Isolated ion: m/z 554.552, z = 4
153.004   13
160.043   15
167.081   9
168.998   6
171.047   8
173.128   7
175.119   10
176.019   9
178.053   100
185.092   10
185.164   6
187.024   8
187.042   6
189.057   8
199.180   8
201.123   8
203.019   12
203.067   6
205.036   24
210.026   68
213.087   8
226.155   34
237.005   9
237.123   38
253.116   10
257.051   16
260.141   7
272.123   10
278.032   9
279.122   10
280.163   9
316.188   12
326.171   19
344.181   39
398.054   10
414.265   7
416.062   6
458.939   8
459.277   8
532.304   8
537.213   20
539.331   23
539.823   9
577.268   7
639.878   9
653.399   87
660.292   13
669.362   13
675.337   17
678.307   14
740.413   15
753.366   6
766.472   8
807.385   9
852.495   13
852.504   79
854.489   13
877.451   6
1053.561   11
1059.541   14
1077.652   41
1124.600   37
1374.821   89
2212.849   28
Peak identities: 852.504 is y7; 1077.652 is y9; 539.331 is y9^2; 1374.821 is y12; 458.939 is y12^3; 260.141 is b2; 577.268 is b5; 678.307 is b6; 660.292 is b6-18; 459.277 is y12^3 M+1
Match: MKTTDTYPSLPKPLNRPQK
Match probability: 90%
Modifications: none
Chemical formula: C98H163N27O29S
Share of listed intensity explained: 24%
Source protein: ATP-dependent 6-phosphofructokinase subunit beta (PFK2, P16862)
Position in protein: 179-197
Species: Saccharomyces cerevisiae
Precursor neutral mass: 2214.179 Da

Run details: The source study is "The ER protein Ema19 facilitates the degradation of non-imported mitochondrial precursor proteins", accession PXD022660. Species in the dataset: Chlamydomonas reinhardtii and Saccharomyces cerevisiae. Conditions of this sample: material: cell lysate; medium: full medium with 2% glucose; extract: GFP-Trap co-immunoprecipitation, on-bead tryptic digest. Proteins were proteolysed with trypsin. Measurements were performed with Q Exactive HF as the instrument. Fragments with a clear isotope pattern were recalculated as singly charged ions.